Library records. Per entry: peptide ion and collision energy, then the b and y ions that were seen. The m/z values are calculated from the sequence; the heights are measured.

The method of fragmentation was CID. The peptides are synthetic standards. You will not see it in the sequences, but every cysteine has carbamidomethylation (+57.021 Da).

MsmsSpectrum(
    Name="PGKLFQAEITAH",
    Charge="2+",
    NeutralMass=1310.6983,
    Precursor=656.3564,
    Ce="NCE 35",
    mass=np.array([227.114, 283.176, 321.166, 328.162, 336.197, 385.196, 396.261, 436.237, 441.246, 515.272, 543.303, 543.329, 570.288, 578.822, 579.319, 607.830, 641.325, 671.388, 742.425, 769.384, 871.467, 916.452, 984.551, 1029.536, 1085.599, 1156.636, 1157.631, 1214.653]),
    ab=np.array([12.0, 33.0, 1.4, 20.4, 1.4, 2.8, 48.9, 2.6, 19.1, 6.0, 45.8, 45.8, 36.3, 13.2, 51.4, 29.8, 49.6, 20.8, 21.7, 28.6, 29.9, 100.0, 38.2, 41.9, 21.1, 71.8, 36.8, 2.5]),
    label=["y2", "b3", "y6^2+", "y3", "b6^2+", "y7^2+", "b4", "b8^2+", "y4", "y9^2+", "b10^2+", "b5", "y5", "b11^2+", "y10^2+", "y11^2+", "y6", "b6", "b7", "y7", "b8", "y8", "b9", "y9", "b10", "b11", "y10", "y11"]
)

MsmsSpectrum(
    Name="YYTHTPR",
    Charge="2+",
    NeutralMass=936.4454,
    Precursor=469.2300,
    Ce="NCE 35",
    mass=np.array([175.119, 255.643, 272.172, 283.124, 306.167, 327.134, 373.219, 382.174, 387.698, 428.182, 510.278, 565.241, 611.326, 666.288, 763.341, 774.389]),
    ab=np.array([5.8, 11.8, 54.4, 0.5, 52.8, 29.5, 51.9, 3.7, 22.2, 22.2, 48.2, 14.7, 100.0, 34.8, 0.6, 4.0]),
    label=["y1", "y4^2+", "y2", "b4^2+", "y5^2+", "b2", "y3", "b6^2+", "y6^2+", "b3", "y4", "b4", "y5", "b5", "b6", "y6"]
)

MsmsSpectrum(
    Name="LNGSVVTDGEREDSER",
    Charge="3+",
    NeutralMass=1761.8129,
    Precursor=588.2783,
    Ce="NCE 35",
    mass=np.array([175.119, 196.100, 228.134, 285.156, 304.162, 318.135, 372.188, 391.194, 396.186, 471.256, 489.218, 506.221, 546.731, 564.786, 570.325, 597.255, 635.263, 646.789, 671.372, 686.821, 696.323, 739.840, 768.350, 786.399, 791.364, 794.858, 843.421, 920.407, 972.463, 977.428, 1092.455]),
    ab=np.array([0.5, 0.1, 5.5, 1.4, 0.3, 0.1, 1.3, 4.3, 2.1, 1.9, 21.2, 1.3, 5.8, 0.5, 10.0, 27.0, 0.6, 57.5, 0.3, 1.7, 31.6, 27.7, 100.0, 2.0, 0.4, 0.7, 0.1, 0.1, 0.1, 0.6, 0.1]),
    label=["y1", "y3^2+", "b2", "b3", "y2", "y5^2+", "b4", "y3", "y6^2+", "b5", "y8^2+", "y4", "y9^2+", "b11^2+", "b6", "y10^2+", "y5", "y11^2+", "b7", "b13^2+", "y12^2+", "y13^2+", "y14^2+", "b8", "y6", "b15^2+", "b9", "y7", "b10", "y8", "y9"]
)